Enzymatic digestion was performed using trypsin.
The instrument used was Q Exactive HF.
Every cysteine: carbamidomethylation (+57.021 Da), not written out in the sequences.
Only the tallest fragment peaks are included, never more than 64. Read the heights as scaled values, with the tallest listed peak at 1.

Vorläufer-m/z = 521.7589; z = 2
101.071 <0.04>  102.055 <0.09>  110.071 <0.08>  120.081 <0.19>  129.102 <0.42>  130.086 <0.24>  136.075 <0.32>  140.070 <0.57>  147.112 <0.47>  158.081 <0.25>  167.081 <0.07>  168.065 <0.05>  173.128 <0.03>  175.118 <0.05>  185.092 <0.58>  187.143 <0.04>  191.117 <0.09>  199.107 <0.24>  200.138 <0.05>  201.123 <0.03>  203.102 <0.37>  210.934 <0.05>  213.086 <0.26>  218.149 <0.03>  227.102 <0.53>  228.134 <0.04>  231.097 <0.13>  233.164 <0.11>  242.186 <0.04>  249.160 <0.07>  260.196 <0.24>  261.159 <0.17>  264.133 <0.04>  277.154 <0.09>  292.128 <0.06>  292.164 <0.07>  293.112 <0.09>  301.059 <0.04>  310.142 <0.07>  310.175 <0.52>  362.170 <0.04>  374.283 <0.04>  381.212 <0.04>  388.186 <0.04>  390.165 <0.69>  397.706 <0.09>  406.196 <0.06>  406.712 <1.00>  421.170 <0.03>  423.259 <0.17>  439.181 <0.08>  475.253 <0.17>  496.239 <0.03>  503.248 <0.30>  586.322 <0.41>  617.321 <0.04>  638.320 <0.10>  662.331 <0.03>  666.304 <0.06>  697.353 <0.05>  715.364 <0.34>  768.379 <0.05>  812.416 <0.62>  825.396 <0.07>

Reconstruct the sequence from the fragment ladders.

Precursor m/z = 521.7589, charge = 2+, neutral mass = 1041.503 Da.

Reading the y ions from the C-terminus, with water plus a proton (19.018) as the start:
y1 147.112: +128.094 = K
y2 310.175: +163.063 = Y
y3 423.259: +113.084 = L/I
y4 586.322: +163.063 = Y
y5 715.364: +129.042 = E
y6 812.416: +97.052 = P
MH+ - last y ion: 230.09 = possibly E + T, or M + V

From these steps alone: <230.09>PEYLYK. I and L are not distinguished.

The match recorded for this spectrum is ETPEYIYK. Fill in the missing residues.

230.09 Da is ET, whose residues add up to 230.090.
Peptide mass: 1041.502 Da (calculated).

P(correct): 99%
Explained peaks:
406.712,y(6)++
390.165,int PEY
812.416,y(6)+
227.102,int PE
310.175,y(2)+
147.112,y(1)+
129.102,y(1)-H2O+
586.322,y(4)+
203.102,a(2)+
715.364,y(5)+
136.075,imm Y
503.248,int PEYI
213.086,b(2)-H2O+
130.086,y(1)-NH3+
199.107,int TP
423.259,y(3)+
231.097,b(2)+
102.055,a(1)+
397.706,y(6)-H2O++
277.154,int YI
293.112,int EY
439.181,b(4)-H2O+
249.160,int YI-CO
310.142,b(3)-H2O+
292.164,y(2)-H2O+
406.196,int EYI
697.353,y(5)-H2O+
388.186,int EYI-H2O